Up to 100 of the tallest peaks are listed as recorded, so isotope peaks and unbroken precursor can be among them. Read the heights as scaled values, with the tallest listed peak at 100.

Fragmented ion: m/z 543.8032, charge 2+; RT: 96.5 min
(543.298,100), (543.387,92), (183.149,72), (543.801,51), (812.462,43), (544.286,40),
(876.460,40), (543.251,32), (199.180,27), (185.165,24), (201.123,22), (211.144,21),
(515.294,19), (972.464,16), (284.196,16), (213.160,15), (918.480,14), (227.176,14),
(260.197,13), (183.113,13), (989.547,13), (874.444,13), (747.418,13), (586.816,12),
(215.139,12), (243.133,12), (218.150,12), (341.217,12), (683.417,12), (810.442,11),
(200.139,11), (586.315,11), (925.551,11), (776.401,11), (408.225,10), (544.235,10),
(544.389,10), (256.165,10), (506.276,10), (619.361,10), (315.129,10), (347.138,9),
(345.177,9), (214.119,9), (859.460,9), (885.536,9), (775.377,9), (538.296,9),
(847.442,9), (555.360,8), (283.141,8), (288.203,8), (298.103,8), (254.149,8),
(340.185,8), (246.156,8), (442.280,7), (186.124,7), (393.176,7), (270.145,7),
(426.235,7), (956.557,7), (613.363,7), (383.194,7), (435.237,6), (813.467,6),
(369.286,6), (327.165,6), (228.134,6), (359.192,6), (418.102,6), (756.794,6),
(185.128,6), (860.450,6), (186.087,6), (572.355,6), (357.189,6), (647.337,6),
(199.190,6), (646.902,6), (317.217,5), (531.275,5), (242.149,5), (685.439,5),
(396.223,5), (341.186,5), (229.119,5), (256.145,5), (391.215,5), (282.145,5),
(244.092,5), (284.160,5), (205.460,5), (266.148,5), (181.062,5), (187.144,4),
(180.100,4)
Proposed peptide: PIEQLAM(+15.99)LR (0.99)
Modified residues: oxidation on M7; Chemical formula: C47H83N13O14S; Protein match: Transketolase (tkt, Q8KBB9); Location: 492-500; Organism: Chlorobaculum tepidum; Neutral mass: 1085.592 Da
Annotation:
288.203 → y2
435.237 → y3
506.276 → y4
619.361 → y5
747.418 → y6
876.460 → y7
989.547 → y8
211.144 → b2
340.185 → b3
442.280 → y4-CH4SO
555.360 → y5-CH4SO
683.417 → y6-CH4SO
812.462 → y7-CH4SO
925.551 → y8-CH4SO
183.149 → a2
543.801 → precursor^2
813.467 → y7-CH4SO isotope

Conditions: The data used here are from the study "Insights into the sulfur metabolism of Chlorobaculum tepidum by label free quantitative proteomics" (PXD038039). Sampled organism(s): Chlorobaculum tepidum TLS. Sample conditions: material: whole cell lysate; time: 40 hours post incubation. enzyme=trypsin. The fragmentation method was HCD.